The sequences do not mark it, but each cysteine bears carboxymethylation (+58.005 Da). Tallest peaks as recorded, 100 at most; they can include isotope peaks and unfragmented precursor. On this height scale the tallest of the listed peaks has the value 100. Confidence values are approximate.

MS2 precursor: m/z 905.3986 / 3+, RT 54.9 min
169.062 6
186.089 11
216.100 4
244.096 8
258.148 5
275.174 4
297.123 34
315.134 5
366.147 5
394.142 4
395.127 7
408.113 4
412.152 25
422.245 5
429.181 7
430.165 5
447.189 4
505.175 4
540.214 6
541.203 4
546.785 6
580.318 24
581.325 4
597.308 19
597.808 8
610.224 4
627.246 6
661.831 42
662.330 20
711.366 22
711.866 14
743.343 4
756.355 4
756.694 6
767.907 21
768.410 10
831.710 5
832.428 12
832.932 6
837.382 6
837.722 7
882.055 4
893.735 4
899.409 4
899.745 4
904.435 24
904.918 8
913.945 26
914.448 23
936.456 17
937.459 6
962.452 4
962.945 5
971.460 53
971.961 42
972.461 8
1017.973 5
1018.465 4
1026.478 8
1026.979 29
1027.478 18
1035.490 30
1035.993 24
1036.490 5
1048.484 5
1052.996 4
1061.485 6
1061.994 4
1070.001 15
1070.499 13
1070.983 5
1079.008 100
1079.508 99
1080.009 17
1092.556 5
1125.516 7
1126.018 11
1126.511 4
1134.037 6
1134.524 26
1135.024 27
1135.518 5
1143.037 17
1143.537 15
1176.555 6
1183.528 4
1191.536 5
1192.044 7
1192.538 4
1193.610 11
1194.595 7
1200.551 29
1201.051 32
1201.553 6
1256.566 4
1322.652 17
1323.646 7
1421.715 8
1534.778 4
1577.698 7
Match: EGQDQSQDM[Dioxidation]ELVETRPSGDGTFQK
Probability correct: 90%
Modified residues: dioxidation on M9
Calculated monoisotopic mass: 2713.1773 Da
Precursor error: -1.2 ppm
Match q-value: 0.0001
Stretches of unproven order: E1-Q3, P16-D19, G20-T21, Q23-K24
Matched peaks:
169.062 → b2-18
186.089 → internal GQ
216.100 → internal QS
244.096 → internal QD
258.148 → y2-17
275.174 → y2
297.123 → b3-18
315.134 → b3
408.113 → internal DM[Dioxidation]E
412.152 → b4-18
422.245 → y3
429.181 → internal GQDQ
430.165 → b4
540.214 → b5-18
546.785 → y10(2+)
580.318 → y5
581.325 → y5 M+1
597.308 → y11(2+)
597.808 → y11(2+) M+1
627.246 → b6-18
661.831 → y12(2+)
662.330 → y12(2+) M+1
711.366 → y13(2+)
711.866 → y13(2+) M+1
767.907 → y14(2+)
768.410 → y14(2+) M+1
832.428 → y15(2+)
832.932 → y15(2+) M+1
899.409 → precursor-18(3+)
899.745 → precursor-18(3+) M+1
913.945 → y16(2+)
914.448 → y16(2+) M+1
936.456 → y9
937.459 → y9 M+1
962.452 → y17-18(2+)
962.945 → y17-17(2+)
971.460 → y17(2+)
971.961 → y17(2+) M+1
972.461 → y17(2+) M+2
1026.478 → y18-18(2+)
1026.979 → y18-17(2+)
1027.478 → y18-17(2+) M+1
1035.490 → y18(2+)
1035.993 → y18(2+) M+1
1036.490 → y18(2+) M+2
1070.001 → y19-18(2+)
1070.499 → y19-18(2+) M+1
1079.008 → y19(2+)
1079.508 → y19(2+) M+1
1080.009 → y19(2+) M+2
1092.556 → y10
1134.037 → y20-18(2+)
1134.524 → y20-17(2+)
1135.024 → y20-17(2+) M+1
1135.518 → y20-17(2+) M+2
1143.037 → y20(2+)
1143.537 → y20(2+) M+1
1191.536 → y21-18(2+)
1192.044 → y21-18(2+) M+1
1192.538 → y21-18(2+) M+2
1193.610 → y11
1200.551 → y21(2+)
1201.051 → y21(2+) M+1
1201.553 → y21(2+) M+2
1322.652 → y12
1323.646 → y12 M+1
1421.715 → y13

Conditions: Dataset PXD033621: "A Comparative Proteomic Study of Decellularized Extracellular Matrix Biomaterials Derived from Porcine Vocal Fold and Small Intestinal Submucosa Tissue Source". The origin of the sample is Sus scrofa. Recorded for this sample: material: small intestinal submucosa; treatment: decellularized (commercial). For digestion, trypsin was used. The instrument was Orbitrap Fusion.